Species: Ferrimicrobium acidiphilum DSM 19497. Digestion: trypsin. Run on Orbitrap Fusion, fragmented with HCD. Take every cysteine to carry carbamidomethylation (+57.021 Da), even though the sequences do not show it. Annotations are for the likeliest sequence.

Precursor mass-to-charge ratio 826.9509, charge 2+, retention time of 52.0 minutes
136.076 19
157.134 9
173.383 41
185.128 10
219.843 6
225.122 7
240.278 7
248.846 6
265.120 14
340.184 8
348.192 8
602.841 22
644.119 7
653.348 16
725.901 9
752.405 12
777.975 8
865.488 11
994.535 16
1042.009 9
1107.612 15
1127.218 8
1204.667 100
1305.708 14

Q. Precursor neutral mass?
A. It is 1651.887 Da, since (m/z − 1.00728) × 2 gives that value.

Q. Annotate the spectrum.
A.
| m/z | ion |
|---|---|
| 136.08 | Imm-Y |
| 157.13 | a2+ |
| 185.13 | b2+ |
| 265.12 | internal YT |
| 348.19 | b3+ |
| 602.84 | y10++ |
| 653.35 | y11++ |
| 752.41 | y6+ |
| 865.49 | y7+ |
| 994.54 | y8+ |
| 1107.61 | y9+ |
| 1204.67 | y10+ |
| 1305.71 | y11+ |

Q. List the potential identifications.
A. IAYTPIEIVDFMLK (high)

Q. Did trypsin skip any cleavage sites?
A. Zero missed sites.

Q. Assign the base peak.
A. The identity of the m/z 1204.667 peak is y10+: the last 10 residues (PIEIVDFMLK), charge 1+.

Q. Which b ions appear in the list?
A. b2 and b3.